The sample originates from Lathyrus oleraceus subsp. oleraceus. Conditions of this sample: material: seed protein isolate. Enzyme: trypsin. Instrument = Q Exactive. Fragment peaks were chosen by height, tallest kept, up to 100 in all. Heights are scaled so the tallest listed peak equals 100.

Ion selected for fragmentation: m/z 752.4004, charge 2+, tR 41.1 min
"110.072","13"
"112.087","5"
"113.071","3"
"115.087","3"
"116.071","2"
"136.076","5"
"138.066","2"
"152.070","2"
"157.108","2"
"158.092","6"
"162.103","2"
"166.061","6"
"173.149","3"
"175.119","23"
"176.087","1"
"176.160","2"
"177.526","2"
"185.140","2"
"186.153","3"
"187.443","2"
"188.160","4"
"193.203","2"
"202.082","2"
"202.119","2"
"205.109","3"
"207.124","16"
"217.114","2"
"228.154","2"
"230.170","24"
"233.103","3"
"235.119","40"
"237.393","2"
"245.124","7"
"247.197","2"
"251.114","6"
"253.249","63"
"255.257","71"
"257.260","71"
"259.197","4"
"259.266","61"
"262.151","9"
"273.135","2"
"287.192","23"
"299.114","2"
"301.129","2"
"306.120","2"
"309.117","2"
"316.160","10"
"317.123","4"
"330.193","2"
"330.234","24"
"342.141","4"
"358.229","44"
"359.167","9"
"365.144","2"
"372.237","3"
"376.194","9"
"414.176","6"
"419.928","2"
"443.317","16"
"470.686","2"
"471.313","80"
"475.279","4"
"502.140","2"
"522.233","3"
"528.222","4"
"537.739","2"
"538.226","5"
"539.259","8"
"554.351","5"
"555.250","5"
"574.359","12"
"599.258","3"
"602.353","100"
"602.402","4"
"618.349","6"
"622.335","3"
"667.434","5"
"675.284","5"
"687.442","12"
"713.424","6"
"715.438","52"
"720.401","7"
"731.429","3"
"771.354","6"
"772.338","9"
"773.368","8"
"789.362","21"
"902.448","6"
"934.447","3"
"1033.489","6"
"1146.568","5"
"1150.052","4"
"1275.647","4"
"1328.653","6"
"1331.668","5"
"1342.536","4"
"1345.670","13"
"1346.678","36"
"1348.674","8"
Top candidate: [+229.1629]-GALMLPH[+15.9949]YNSR
How sure: 95%
Chemical formula: C63[13C]4H107N18[15N]O18S
Error: -0.3 ppm
Precursor neutral mass: 1502.786 Da
Peak labels: [(175.119, "y1"), (262.151, "y2"), (376.194, "y3"), (539.259, "y4"), (789.362, "y6"), (902.448, "y7"), (1033.489, "y8"), (1146.568, "y9"), (287.192, "b1"), (358.229, "b2"), (471.313, "b3"), (602.353, "b4"), (715.438, "b5"), (157.108, "y1-H2O"), (158.092, "y1-NH3"), (245.124, "y2-NH3"), (359.167, "y3-NH3"), (522.233, "y4-NH3"), (675.284, "y5-NH3"), (771.354, "y6-H2O"), (772.338, "y6-NH3"), (259.197, "a1"), (330.234, "a2"), (443.317, "a3"), (574.359, "a4"), (687.442, "a5"), (202.082, "internal NS"), (251.114, "internal PH[+15.9949]"), (317.123, "internal H[+15.9949]Y"), (365.144, "internal YNS"), (414.176, "internal PH[+15.9949]Y"), (528.222, "internal PH[+15.9949]YN"), (110.072, "imm H"), (112.087, "imm R-NH3"), (136.076, "imm Y"), (230.170, "intact tag")]